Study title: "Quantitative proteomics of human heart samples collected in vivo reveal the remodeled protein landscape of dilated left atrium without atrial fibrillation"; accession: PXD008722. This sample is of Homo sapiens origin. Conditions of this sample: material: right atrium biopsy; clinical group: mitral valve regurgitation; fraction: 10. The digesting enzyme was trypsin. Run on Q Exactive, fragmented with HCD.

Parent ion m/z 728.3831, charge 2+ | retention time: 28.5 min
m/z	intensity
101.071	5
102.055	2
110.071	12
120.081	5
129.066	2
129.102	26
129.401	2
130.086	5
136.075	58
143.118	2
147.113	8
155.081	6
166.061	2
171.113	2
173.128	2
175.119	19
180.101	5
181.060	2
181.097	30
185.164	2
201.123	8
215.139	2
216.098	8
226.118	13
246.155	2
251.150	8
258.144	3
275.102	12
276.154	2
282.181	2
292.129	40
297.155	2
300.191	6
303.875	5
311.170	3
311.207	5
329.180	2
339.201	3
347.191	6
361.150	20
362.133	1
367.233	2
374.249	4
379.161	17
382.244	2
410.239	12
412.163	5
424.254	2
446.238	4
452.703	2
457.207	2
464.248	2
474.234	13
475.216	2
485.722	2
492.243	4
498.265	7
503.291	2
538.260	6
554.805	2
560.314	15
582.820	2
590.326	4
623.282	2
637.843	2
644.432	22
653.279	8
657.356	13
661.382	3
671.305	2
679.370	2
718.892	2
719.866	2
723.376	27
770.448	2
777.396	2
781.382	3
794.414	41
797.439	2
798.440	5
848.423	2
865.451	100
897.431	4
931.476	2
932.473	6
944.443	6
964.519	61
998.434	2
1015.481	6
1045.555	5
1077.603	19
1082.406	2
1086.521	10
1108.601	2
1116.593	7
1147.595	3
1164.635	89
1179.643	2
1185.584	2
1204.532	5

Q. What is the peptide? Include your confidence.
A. YQSLVAAYGEAKR
Certainty: 0.99

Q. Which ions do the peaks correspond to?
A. 101.071 Q immonium, 102.055 E immonium, 136.075 Y immonium, 143.118 int VA-28, 171.113 int VA, 173.128 int SL-28, 175.119 y1, 201.123 int SL, 216.098 int QS, 275.102 b2-17, 282.181 int SLV-18, 292.129 b2, 300.191 int SLV, 311.170 int QSL-18, 329.180 int QSL, 361.150 b3-18, 362.133 b3-17, 374.249 y3, 379.161 b3, 464.248 a4, 474.234 b4-18, 475.216 b4-17, 492.243 b4, 503.291 y4, 560.314 y5, 582.820 y11^2+, 637.843 y12-18^2+, 719.866 prec-17^2+, 723.376 y6, 794.414 y7, 848.423 y8-17, 865.451 y8, 964.519 y9, 1077.603 y10, 1164.635 y11